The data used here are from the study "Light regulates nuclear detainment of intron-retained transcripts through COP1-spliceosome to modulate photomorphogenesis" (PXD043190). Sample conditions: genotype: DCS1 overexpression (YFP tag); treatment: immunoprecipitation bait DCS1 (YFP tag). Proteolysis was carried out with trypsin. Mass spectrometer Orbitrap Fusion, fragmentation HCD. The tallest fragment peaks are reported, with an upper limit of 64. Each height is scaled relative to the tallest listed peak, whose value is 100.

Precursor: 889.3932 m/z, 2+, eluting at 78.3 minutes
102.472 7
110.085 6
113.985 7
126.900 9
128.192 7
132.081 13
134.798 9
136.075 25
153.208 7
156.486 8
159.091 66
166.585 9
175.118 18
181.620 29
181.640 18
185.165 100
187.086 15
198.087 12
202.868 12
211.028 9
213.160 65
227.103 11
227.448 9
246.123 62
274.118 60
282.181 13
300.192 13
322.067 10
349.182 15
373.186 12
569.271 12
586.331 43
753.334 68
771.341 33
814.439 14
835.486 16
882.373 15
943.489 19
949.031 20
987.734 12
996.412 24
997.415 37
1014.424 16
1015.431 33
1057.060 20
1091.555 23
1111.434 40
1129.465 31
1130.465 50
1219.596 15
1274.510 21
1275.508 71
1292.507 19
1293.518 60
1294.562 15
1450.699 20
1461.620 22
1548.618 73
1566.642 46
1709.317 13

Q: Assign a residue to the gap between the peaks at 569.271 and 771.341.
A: That is a gap of 202.070, so it matches tryptophan (W) with oxidation (residue mass 202.074).

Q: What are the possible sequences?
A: LVSWYDNEW(+15.99)GYSSR
P(correct): 90%

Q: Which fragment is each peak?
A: 136.075 Y immonium; 159.091 W immonium; 175.118 y1; 185.165 a2; 213.160 b2; 246.123 internal SW-CO; 274.118 internal SW; 282.181 b3-H2O; 300.192 b3; 349.182 y3; 373.186 internal VSW; 569.271 y5; 753.334 y6-H2O; 771.341 y6; 882.373 y7-H2O; 996.412 y8-H2O; 997.415 y8-NH3; 1014.424 y8; 1111.434 y9-H2O; 1129.465 y9; 1274.510 y10-H2O; 1275.508 y10-NH3; 1292.507 y10; 1548.618 y12-NH3